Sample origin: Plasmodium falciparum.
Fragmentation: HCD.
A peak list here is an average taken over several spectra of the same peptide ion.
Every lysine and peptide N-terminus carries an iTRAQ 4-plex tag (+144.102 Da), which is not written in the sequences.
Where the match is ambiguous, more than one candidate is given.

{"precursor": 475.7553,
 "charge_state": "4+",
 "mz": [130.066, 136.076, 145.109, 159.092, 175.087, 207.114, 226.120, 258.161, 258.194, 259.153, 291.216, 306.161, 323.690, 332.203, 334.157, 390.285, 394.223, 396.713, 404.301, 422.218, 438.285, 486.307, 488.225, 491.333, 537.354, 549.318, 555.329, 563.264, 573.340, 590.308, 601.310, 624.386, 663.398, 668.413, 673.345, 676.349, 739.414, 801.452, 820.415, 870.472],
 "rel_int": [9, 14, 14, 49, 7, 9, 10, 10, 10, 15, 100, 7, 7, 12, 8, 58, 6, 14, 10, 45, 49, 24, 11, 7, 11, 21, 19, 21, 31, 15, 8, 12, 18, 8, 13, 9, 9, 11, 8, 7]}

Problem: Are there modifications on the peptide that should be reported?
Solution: Modifications to report: none.

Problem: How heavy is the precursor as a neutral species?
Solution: The m/z less the proton mass (1.00728), all multiplied by 4, is 1898.992 Da.

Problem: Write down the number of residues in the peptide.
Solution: Number of residues: 13.

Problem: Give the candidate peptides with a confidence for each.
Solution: NYPATFWVNPQFK
Match probability: 0.99

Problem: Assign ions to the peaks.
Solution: 136.076 = imm Y, 145.109 = tag ion, 159.092 = imm W, 226.120 = internal PQ, 259.153 = b1, 291.216 = y1, 306.161 = internal FW-CO, 323.690 = y4-NH3++, 332.203 = y4++, 334.157 = internal FW, 394.223 = a2, 422.218 = b2, 438.285 = y2, 549.318 = y3-NH3, 590.308 = b4, 663.398 = y4, 673.345 = b5-H2O, 820.415 = b6-H2O

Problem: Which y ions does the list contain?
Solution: y1, y2 and y4.

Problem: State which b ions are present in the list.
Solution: b1, b2 and b4.

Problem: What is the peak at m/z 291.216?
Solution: m/z 291.216: y1, the last residue (K), charge 1+.